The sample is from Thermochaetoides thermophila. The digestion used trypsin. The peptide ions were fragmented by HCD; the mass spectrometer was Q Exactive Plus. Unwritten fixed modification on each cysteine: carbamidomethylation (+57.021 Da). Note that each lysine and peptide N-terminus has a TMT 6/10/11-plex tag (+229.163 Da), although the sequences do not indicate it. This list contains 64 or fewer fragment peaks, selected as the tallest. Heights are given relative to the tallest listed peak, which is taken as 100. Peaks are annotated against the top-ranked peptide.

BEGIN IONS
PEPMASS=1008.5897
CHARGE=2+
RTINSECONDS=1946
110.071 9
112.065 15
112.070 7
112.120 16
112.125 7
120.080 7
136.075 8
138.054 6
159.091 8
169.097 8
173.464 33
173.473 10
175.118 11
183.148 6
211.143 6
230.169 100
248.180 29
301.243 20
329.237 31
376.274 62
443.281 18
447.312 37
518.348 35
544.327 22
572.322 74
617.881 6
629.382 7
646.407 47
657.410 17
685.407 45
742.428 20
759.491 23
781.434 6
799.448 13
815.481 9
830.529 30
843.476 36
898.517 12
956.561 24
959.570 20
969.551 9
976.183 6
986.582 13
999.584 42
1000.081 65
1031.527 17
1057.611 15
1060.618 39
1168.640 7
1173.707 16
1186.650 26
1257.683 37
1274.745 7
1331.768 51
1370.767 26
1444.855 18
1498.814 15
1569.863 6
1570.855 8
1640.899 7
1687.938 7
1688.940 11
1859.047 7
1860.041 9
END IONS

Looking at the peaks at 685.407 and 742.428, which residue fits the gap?
Delta = 57.021; match: glycine (G) (residue mass 57.021).

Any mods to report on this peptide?
Modified: yes (deamidation on Q3).

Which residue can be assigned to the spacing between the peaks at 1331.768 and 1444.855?
Gap: 113.087 | Match: leucine or isoleucine (L/I) | Residue mass: 113.084

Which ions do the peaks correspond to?
- 376.274: y1
- 447.312: y2
- 518.348: y3
- 646.407: y4
- 759.491: y5
- 830.529: y6
- 959.570: y7
- 1060.618: y8
- 1173.707: y9
- 1274.745: y10
- 1331.768: y11
- 1444.855: y12
- 1687.938: y14
- 329.237: b1
- 443.281: b2
- 572.322: b3
- 685.407: b4
- 742.428: b5
- 843.476: b6
- 956.561: b7
- 1057.611: b8
- 1186.650: b9
- 1257.683: b10
- 1370.767: b11
- 1498.814: b12
- 1569.863: b13
- 1640.899: b14
- 629.382: y4-NH3
- 1168.640: b9-H2O
- 301.243: a1
- 544.327: a3
- 657.410: a4
- 815.481: a6
- 999.584: parent-H2O++
- 1000.081: parent-NH3++
- 230.169: whole tag
- 1570.855: b13 13C
- 1688.940: y14 13C

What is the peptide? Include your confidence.
VNQ[Deamidated]IGTLTEAIQAAK - probable, 95%

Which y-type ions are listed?
y1, y2, y3, y4, y5, y6, y7, y8, y9, y10, y11, y12 and y14.

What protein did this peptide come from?
Enolase (CTHT_0067300, G0SGR6, Chaetomium thermophilum), residues 348 to 362.

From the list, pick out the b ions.
b1, b2, b3, b4, b5, b6, b7, b8, b9, b10, b11, b12, b13 and b14.